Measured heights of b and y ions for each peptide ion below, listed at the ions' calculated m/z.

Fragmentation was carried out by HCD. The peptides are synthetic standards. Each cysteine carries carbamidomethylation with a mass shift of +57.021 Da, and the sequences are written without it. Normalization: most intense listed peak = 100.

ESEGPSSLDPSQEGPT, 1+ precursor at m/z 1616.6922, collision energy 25
531.241		3 = y5
618.273		1 = y6
715.326		100 = y7
787.347		2 = b8
830.353		32 = y8
902.374		11 = b9
943.437		7 = y9
1030.469		9 = y10
1086.459		6 = b11
1214.517		21 = b12
1214.554		21 = y12
1271.575		20 = y13
1343.560		29 = b13
1400.581		20 = b14
1497.634		2 = b15

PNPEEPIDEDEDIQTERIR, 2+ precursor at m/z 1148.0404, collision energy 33
175.119		22 = y1
212.103		32 = b2
288.203		8 = y2
438.198		15 = b4
444.304		18 = y3
567.241		37 = b5
580.307		10 = y9^2+
637.820		3 = y10^2+
664.294		3 = b6
674.394		4 = y5
702.342		35 = y11^2+
759.855		3 = y12^2+
777.378		4 = b7
802.453		9 = y6
864.924		73 = y14^2+
892.405		36 = b8
915.537		72 = y7
929.445		35 = y15^2+
1030.564		11 = y8
1042.493		100 = y17^2+
1099.514		14 = y18^2+
1136.474		14 = b10
1159.607		38 = y9
1265.517		3 = b11
1274.634		10 = y10
1380.544		16 = b12
1403.676		38 = y11
1728.840		7 = y14

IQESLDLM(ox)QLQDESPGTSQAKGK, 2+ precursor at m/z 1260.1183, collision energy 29
204.134		5 = y2
242.150		21 = b2
332.229		16 = y3
371.193		12 = b3
403.266		14 = y4
458.225		13 = b4
618.357		15 = y6
686.336		26 = b6
799.420		14 = b7
873.479		100 = y9
917.454		19 = y17^2+
946.455		12 = b8
960.511		51 = y10
974.968		19 = y18^2+
1074.514		18 = b9
1075.026		28 = y20^2+
1089.553		46 = y11
1139.547		18 = y21^2+
1187.598		30 = b10
1203.576		18 = y22^2+
1204.580		53 = y12
1332.639		35 = y13
1445.723		30 = y14
1573.782		12 = y15
1720.817		23 = y16

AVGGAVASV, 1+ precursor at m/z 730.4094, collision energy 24
171.113		1 = b2
205.118		3 = y2
228.134		1 = b3
276.155		3 = y3
285.156		12 = b4
356.193		74 = b5
375.224		12 = y4
446.261		3 = y5
455.261		100 = b6
503.282		3 = y6
526.298		91 = b7
560.304		19 = y7
613.330		38 = b8
659.372		1 = y8

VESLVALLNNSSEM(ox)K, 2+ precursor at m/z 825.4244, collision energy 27
147.113		3 = y1
229.118		23 = b2
294.148		11 = y2
316.150		27 = b3
423.191		4 = y3
429.234		33 = b4
510.223		10 = y4
528.303		14 = b5
597.255		9 = y5
599.340		16 = b6
611.311		3 = y11^2+
667.853		1 = y12^2+
711.298		14 = y6
712.424		14 = b7
825.341		58 = y7
825.508		5 = b8
938.425		66 = y8
1051.509		52 = y9
1053.594		1 = b10
1122.546		100 = y10
1140.626		2 = b11
1221.614		38 = y11
1334.698		4 = y12
1421.730		12 = y13

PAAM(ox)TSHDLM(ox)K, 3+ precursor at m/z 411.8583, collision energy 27
147.113		20 = y1
169.097		35 = b2
240.134		8 = b3
294.148		11 = y2
330.163		16 = y5^2+
356.658		6 = b7^2+
373.679		6 = y6^2+
387.170		5 = b4
407.232		18 = y3
414.171		45 = b8^2+
424.203		6 = y7^2+
470.713		22 = b9^2+
488.217		4 = b5
497.720		21 = y8^2+
522.259		28 = y4
533.239		63 = y9^2+
544.231		10 = b10^2+
568.757		100 = y10^2+
575.249		3 = b6
659.318		27 = y5
746.350		10 = y6
827.335		4 = b8
847.398		20 = y7
940.419		3 = b9

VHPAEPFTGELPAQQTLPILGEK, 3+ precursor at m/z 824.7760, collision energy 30
147.113		16 = y1
237.135		45 = b2
276.155		3 = y2
328.703		4 = y6^2+
333.177		25 = y3
334.187		5 = b3
405.224		4 = b4
446.261		20 = y4
533.254		22 = b10^2+
534.267		46 = b5
559.345		4 = y5
563.827		5 = y10^2+
589.796		4 = b11^2+
631.320		3 = b6
647.872		86 = y12^2+
656.398		100 = y6
704.414		12 = y13^2+
769.482		27 = y7
778.388		18 = b7
801.899		7 = b15^2+
870.529		43 = y8
879.436		13 = b8
936.457		14 = b9
998.588		33 = y9
1065.500		63 = b10
1126.647		15 = y10
1178.584		68 = b11
1197.684		10 = y11
1294.737		50 = y12
1474.733		4 = b14

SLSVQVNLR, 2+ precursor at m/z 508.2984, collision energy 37
175.119		18 = y1
201.123		39 = b2
288.155		11 = b3
288.203		5 = y2
364.724		1 = y6^2+
387.224		1 = b4
402.246		16 = y3
501.314		33 = y4
515.282		1 = b5
629.373		71 = y5
728.441		26 = y6
815.473		100 = y7
928.557		1 = y8

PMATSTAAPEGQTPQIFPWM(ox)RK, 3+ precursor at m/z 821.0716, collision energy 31
147.113		20 = y1
229.101		94 = b2
300.138		74 = b3
303.214		8 = y2
367.194		20 = y5^2+
401.185		32 = b4
440.729		11 = y6^2+
488.217		11 = b5
589.265		10 = b6
609.826		59 = y9^2+
636.329		7 = y4
660.302		15 = b7
731.339		49 = b8
733.381		100 = y5
752.890		13 = y12^2+
865.938		66 = y14^2+
880.450		60 = y6
901.456		24 = y15^2+
936.975		11 = y16^2+
987.499		15 = y17^2+
993.534		19 = y7
1031.015		9 = y18^2+
1081.539		10 = y19^2+
1117.057		19 = y20^2+
1121.592		12 = y8
1218.645		68 = y9
1319.693		13 = y10

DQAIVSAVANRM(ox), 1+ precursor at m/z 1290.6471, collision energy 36
244.093		50 = b2
315.130		100 = b3
322.154		9 = y2
428.214		80 = b4
527.282		53 = b5
685.352		16 = b7
784.420		26 = b8
855.457		15 = b9
1125.601		11 = b11
1175.620		10 = y11

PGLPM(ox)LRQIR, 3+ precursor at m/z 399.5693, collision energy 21
155.081		15 = b2
175.119		4 = y1
268.166		9 = b3
455.252		1 = b8^2+
465.271		55 = y7^2+
511.794		1 = b9^2+
521.813		18 = y8^2+
550.324		100 = y9^2+
572.363		1 = y4

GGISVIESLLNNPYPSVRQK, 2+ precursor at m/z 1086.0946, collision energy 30
147.113		4 = y1
228.134		12 = b3
315.166		16 = b4
414.235		34 = b5
431.272		21 = y3
527.319		10 = b6
530.341		9 = y4
617.373		7 = y5
656.361		10 = b7
658.359		6 = y11^2+
714.426		100 = y6
743.393		11 = b8
758.418		4 = y13^2+
822.939		6 = y14^2+
856.477		10 = b9
877.489		13 = y7
879.481		20 = y15^2+
929.015		7 = y16^2+
969.562		6 = b10
972.531		10 = y17^2+
974.542		88 = y8
1083.604		6 = b11
1088.585		41 = y9
1197.647		9 = b12
1202.628		60 = y10
1315.712		56 = y11
1428.796		18 = y12
1515.828		36 = y13
1644.870		22 = y14
1757.954		14 = y15

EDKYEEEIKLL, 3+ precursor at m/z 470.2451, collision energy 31
132.102		44 = y1
187.090		1 = b3^2+
243.686		6 = y4^2+
245.077		2 = b2
245.186		28 = y2
373.172		9 = b3
373.281		100 = y3
486.365		51 = y4
536.235		7 = b4
582.829		3 = y9^2+
615.408		22 = y5
639.317		1 = b10^2+
640.343		2 = y10^2+
665.278		7 = b5
744.450		9 = y6
794.320		4 = b6
873.493		1 = y7
923.363		2 = b7